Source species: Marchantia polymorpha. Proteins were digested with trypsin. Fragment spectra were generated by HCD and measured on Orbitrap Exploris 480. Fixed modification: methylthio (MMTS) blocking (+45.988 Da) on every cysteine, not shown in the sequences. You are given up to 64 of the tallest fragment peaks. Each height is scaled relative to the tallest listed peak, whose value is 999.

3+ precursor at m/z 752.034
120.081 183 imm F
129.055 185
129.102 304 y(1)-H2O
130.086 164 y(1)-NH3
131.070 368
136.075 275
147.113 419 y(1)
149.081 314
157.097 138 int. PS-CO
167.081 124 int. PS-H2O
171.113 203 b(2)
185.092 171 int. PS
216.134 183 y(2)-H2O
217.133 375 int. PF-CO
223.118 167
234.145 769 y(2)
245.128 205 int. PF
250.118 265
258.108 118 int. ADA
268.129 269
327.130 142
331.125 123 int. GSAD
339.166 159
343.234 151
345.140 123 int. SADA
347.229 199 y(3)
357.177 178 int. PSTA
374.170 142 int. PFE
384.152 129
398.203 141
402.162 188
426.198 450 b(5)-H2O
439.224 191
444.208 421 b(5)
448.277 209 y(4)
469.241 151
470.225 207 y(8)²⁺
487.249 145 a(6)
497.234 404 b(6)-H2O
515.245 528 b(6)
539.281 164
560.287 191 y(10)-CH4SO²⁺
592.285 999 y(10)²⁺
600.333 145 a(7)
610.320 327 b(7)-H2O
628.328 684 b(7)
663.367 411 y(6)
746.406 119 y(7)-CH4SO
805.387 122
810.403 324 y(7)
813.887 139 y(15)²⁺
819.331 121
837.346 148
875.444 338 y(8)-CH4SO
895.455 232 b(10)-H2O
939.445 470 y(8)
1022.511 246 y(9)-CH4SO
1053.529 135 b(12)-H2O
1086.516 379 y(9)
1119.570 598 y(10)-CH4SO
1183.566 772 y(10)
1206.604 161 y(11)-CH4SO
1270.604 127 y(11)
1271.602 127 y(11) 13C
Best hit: IGSADALPSTASPFEM[Oxidation]SQTISK
Match probability: 0.99
Mods: oxidation on M16
Explained intensity: 79%
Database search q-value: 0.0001